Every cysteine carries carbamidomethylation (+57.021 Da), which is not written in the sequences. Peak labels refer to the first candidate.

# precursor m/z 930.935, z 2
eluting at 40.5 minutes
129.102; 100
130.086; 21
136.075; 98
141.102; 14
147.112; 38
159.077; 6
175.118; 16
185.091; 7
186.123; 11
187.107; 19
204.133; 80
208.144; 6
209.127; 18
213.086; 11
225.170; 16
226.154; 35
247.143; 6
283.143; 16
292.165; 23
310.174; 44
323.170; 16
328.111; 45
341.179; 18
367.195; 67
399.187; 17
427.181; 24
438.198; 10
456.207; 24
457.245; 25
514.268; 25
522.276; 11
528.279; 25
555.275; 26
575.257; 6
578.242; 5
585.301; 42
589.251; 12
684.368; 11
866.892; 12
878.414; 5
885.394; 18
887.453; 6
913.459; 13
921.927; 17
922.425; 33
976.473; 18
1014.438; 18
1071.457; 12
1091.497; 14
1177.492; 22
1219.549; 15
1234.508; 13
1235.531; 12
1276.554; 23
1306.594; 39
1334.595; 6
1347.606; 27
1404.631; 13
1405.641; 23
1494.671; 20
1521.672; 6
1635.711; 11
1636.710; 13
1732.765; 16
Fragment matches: none
Call: no peptide assigned

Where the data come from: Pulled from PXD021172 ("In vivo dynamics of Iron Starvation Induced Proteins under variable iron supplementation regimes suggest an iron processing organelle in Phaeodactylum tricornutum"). Taxonomy: Phaeodactylum tricornutum. Sample conditions: material: cells. Enzyme used for proteolysis: trypsin. MS instrument: Q Exactive Plus.